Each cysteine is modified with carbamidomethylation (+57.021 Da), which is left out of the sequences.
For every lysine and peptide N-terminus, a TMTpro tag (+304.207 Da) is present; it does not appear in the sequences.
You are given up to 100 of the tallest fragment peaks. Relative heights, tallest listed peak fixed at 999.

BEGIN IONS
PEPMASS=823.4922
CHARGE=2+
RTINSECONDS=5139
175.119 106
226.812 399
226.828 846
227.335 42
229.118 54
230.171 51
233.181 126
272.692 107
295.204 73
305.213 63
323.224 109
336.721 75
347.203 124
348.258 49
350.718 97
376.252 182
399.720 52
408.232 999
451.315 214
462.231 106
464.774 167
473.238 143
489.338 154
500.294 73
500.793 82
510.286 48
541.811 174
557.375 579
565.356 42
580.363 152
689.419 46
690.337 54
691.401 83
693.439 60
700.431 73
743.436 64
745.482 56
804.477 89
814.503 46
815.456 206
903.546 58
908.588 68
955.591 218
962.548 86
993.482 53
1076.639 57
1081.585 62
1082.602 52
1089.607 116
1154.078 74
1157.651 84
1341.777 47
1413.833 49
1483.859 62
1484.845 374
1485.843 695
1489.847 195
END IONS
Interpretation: AISDLVADGVLIR (prob. 0.99)
Modified residues: only the fixed ones
Observed mass: 1644.970 Da
Fragment ions: 175.119 = y1 | 557.375 = y5 | 743.436 = y7 | 955.591 = y9 | 1157.651 = y11 | 376.252 = b1 | 489.338 = b2 | 691.401 = b4 | 804.477 = b5 | 903.546 = b6 | 1089.607 = b8 | 348.258 = a1 | 305.213 = intact tag

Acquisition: Cleavage enzyme: trypsin. MS instrument: Orbitrap Fusion Lumos.